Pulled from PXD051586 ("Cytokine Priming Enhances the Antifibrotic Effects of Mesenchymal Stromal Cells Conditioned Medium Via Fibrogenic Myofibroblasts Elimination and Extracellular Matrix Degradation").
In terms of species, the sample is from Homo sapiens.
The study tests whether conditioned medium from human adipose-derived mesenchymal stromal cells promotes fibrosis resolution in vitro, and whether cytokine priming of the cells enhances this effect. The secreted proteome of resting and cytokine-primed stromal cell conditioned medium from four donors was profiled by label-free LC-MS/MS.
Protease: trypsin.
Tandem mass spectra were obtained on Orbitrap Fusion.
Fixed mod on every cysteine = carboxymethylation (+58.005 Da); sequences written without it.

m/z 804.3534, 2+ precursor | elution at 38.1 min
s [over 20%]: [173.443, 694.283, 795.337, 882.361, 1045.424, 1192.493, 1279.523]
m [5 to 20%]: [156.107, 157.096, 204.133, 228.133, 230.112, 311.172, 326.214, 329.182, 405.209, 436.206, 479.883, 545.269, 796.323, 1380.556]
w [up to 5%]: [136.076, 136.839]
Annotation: 204.133 is y2 +GK | 405.209 is y4 +SN | 694.283 is y6 +CQ | 795.337 is y7 +T | 882.361 is y8 +S | 1045.424 is y9 +Y | 1192.493 is y10 +F | 1279.523 is y11 +S | 157.096 is b2 +VG | 228.133 is b3 +A | 329.182 is b4 +T | 311.172 is b4-H2O | 545.269 is b6-H2O | 230.112 is int GAT | 136.076 is imm Y
First choice: VGATSFYSTCQSNGK
Certainty: almost certain
Runners-up: nothing close
Molecular formula: C67H102N18O26S
Calculated monoisotopic mass: 1606.6933 Da
Precursor error: -0.7 ppm
Matched intensity: 82%